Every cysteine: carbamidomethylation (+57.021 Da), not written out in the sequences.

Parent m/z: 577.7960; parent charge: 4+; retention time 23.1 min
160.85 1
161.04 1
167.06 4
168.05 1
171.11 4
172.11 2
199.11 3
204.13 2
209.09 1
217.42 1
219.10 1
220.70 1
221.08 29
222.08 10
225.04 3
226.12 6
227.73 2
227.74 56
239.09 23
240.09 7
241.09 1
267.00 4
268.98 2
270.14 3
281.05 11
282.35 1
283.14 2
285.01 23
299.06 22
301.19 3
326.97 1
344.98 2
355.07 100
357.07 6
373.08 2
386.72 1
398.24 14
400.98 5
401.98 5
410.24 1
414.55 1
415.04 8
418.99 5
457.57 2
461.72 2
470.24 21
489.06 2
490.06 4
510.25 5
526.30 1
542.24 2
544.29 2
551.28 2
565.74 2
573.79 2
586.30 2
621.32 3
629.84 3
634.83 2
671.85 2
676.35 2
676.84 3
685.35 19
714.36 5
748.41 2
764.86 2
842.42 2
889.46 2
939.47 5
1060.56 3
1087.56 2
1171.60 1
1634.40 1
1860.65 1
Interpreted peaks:
y(2)+ 204.13
y(3)+ 301.19
y(4)+ 398.24
y(5)+ 526.30
y(7)+ 714.36
y(8)+ 842.42
y(9)+ 939.47
y(9)++ 470.24
b(2)+ 199.11
b(7)+ 748.41
b(11)+ 1087.56
b(11)++ 544.29
b(13)++ 621.32
b(14)++ 685.35
y(9)-NH3++ 461.72
b(14)-H2O++ 676.35
b(14)-NH3++ 676.84
a(2)+ 171.11
Suggested sequence: TPPQRPAPQGGPGQPQGMQPPGK [0.99]
Chemical formula: C99H158N32O30S
Calculated monoisotopic mass: 2307.1542 Da
Explained intensity: 19%
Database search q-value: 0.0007

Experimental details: Proteins were cut into peptides with trypsin. Ions fragmented via HCD.